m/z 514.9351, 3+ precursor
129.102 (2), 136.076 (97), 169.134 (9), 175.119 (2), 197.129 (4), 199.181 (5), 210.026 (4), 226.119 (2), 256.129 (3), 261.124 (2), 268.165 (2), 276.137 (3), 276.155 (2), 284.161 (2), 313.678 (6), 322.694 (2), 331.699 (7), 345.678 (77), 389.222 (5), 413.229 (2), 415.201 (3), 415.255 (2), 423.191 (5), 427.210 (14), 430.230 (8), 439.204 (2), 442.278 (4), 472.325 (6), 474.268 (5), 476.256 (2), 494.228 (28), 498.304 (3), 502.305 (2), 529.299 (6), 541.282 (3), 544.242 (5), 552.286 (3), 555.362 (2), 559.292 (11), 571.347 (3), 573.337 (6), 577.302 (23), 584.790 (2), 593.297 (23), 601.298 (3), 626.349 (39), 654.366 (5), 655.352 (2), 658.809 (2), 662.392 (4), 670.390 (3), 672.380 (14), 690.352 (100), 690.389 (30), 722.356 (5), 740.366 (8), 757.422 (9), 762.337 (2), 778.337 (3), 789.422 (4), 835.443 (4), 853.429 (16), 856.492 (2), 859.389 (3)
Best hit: M[Oxidation]KISTIYPVAM[Oxidation]EK
Match confidence: 0.99
Modified residues: oxidation on M1 and oxidation on M11; Elemental formula: C68H115N15O21S2; Explained intensity: 80%; Backbone bonds with an ion: 10 of 12; Source protein: Elongation factor Tu (tuf, Q3ZXX3); Species: Dehalococcoides mccartyi; Precursor neutral mass: 1541.783 Da; Residues the ladder does not order: M1-K2, E12-K13
Peak annotations: 690.352 (y6), 136.076 (immonium Y), 345.678 (y6^2+), 626.349 (y6-64), 690.389 (b6), 494.228 (y4), 593.297 (y5), 577.302 (b5), 672.380 (b6-18), 427.210 (y7^2+), 559.292 (b5-18), 169.134 (internal PV-28), 430.230 (y4-64), 529.299 (y5-64), 313.678 (y6-64^2+), 544.242 (internal PVAM[Oxidation]E), 423.191 (y3), 389.222 (b3), 662.392 (a6), 835.443 (b7-18), 197.129 (internal PV), 276.137 (b2), 415.201 (internal PVAM[Oxidation]), 268.165 (internal PVA), 415.255 (internal ISTI), 129.102 (y1-18), 261.124 (internal YP), 476.256 (b4), 276.155 (y2)

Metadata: Taxonomy: Dehalococcoides mccartyi CBDB1. Sample details: strain: CBDB1; material: cells; medium: carbonate-buffered synthetic medium with acetate, hydrogen and 1,2,3-trichlorobenzene. Peptides were generated by digestion with trypsin.